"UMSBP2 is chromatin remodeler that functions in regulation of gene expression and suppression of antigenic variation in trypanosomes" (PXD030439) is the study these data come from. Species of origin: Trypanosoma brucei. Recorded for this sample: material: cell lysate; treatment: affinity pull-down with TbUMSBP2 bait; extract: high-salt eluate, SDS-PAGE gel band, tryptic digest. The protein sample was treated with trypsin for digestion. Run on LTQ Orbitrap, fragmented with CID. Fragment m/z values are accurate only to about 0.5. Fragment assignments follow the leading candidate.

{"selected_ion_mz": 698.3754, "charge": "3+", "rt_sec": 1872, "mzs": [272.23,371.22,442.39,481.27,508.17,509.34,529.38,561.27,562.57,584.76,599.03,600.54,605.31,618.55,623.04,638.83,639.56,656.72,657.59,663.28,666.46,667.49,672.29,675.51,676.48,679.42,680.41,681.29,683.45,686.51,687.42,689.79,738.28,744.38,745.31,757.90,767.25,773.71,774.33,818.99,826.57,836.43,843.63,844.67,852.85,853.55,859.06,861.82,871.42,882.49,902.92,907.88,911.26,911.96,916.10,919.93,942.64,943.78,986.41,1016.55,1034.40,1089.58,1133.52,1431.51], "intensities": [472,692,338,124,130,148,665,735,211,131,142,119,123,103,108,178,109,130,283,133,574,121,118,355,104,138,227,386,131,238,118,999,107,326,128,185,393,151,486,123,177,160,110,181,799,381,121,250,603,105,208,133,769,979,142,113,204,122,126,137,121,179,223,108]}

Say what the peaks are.
272.23 -> y2+; 371.22 -> y3+; 442.39 -> y4+; 529.38 -> y5+; 600.54 -> y6+; 744.38 -> y8+; 767.25 -> y15++; 916.10 -> y18++; 561.27 -> b5+; 986.41 -> b9+; 675.51 -> b12++; 826.57 -> b16++; 911.96 -> b18++; 672.29 -> b6-NH3+; 666.46 -> b12-H2O++; 745.31 -> y8+ iso1

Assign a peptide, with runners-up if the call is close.
YVQAVQPTVSYIGSASAVPR [near certain, 99%]

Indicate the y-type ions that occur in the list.
y2, y3, y4, y5, y6, y8, y15 and y18.